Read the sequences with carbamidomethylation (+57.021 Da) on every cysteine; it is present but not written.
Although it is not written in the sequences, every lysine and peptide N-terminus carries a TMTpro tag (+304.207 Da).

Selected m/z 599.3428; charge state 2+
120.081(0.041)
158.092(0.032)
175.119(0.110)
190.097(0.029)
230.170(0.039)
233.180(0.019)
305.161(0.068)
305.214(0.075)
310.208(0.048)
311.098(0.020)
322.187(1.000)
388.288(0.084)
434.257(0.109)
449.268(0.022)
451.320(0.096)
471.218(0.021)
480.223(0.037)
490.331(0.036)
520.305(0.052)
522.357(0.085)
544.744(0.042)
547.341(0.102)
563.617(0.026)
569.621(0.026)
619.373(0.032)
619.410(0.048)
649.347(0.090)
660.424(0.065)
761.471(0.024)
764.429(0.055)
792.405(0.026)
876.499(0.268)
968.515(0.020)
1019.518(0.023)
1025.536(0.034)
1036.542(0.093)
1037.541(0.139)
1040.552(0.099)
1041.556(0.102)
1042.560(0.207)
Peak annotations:
mz,ion
175.119,y1
322.187,y2
764.429,y6
434.257,b1
547.341,b2
660.424,b3
761.471,b4
876.499,b5
158.092,y1-NH3
305.161,y2-NH3
120.081,immonium F
305.214,tag ion
Match: ELLTDFR, probability 99%
Modified residues: only the fixed ones | Chemical formula: C48[13C]7H89N11[15N]2O16 | Precursor error: -1.3 ppm | Share of listed intensity explained: 55% | Cleavages seen: 6 of 6 | Precursor neutral mass: 1196.671 Da | Order taken from the database: none

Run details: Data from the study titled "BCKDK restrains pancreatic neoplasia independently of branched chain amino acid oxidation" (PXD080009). Sample origin: Mus musculus. Mouse pancreas tissue from a KRAS G12D PanIN model was analysed to study the role of BCKDK and BCKDH complex loss in pancreatic neoplasia. Phosphopeptides were enriched and quantified with TMT 16-plex labelling. Conditions of this sample: material: pancreas tissue; extract: phosphopeptide enrichment (Fe-NTA). The protease here was trypsin. Setup: Orbitrap Fusion Lumos, HCD.